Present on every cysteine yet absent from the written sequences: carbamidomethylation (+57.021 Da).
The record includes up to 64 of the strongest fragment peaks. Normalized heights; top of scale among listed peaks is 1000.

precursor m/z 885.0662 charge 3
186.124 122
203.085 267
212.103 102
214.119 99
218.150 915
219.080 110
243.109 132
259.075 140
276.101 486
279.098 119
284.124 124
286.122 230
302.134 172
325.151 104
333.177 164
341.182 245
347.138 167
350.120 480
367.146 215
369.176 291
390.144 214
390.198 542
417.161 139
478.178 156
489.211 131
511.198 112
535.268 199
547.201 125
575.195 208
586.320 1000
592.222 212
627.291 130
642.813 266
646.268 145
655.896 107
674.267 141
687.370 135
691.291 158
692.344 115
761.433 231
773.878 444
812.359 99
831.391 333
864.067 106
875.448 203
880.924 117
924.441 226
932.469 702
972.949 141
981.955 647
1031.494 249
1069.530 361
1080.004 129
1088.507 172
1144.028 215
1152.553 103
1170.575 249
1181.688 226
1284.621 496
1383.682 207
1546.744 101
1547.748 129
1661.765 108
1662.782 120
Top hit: M[Oxidation]AMQNVDSVDYVNTHGTSTPVGDAK
Certainty: low, 60%
Other possibilities: MAM[Oxidation]QNVDSVDYVNTHGTSTPVGDAK [low, 40%]
Organism: Aliivibrio salmonicida
Observed mass: 2652.177 Da
Interpreted peaks under the best match:
mz,ion
586.320,y6
218.150,y2
932.469,y10
981.955,y19(2+)
390.198,y4
1284.621,y13
350.120,b3
773.878,y15(2+)
1069.530,y11
831.391,y16(2+)
369.176,int. PVGD
203.085,int. AM
642.813,y13(2+)
1031.494,y20(2+)
1170.575,y12
286.122,b3-CH4SO
924.441,y18(2+)
1144.028,y22-NH3(2+)
592.222,b5
575.195,b5-NH3
1383.682,y14
875.448,y9
535.268,y11(2+)
1088.507,y21(2+)
302.134,int. VDS
333.177,y3
691.291,b6
478.178,b4
674.267,b6-NH3
972.949,y19-H2O(2+)
417.161,int. DSVD
687.370,y7
243.109,int. QN
627.291,b6-CH4SO
1547.748,y15 isotope
1080.004,y21-NH3(2+)
284.124,int. VDS-H2O
186.124,int. NV-CO
1662.782,y16 isotope
279.098,int. DY
880.924,y17(2+)
692.344,y14(2+)
219.080,b2
1661.765,y16
1546.744,y15
214.119,int. NV

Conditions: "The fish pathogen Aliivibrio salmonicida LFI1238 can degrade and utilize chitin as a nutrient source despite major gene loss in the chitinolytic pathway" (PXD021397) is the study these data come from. Source species: Aliivibrio salmonicida LFI1238. Cultures in minimal medium with 1% beta-chitin harvested at mid-exponential phase; supernatant, pellet and chitin-bound fractions; BugBuster lysis, TCA precipitation, short SDS-gel cleanup, in-gel trypsin digestion, C18 ZipTip; label-free LC-MS/MS on Q Exactive. The sample: strain: LFI1238; medium: minimal medium with 1% beta-chitin as sole carbon source; time: mid-exponential phase. Protein cleavage by trypsin. Acquisition details: instrument Q Exactive, fragmentation HCD.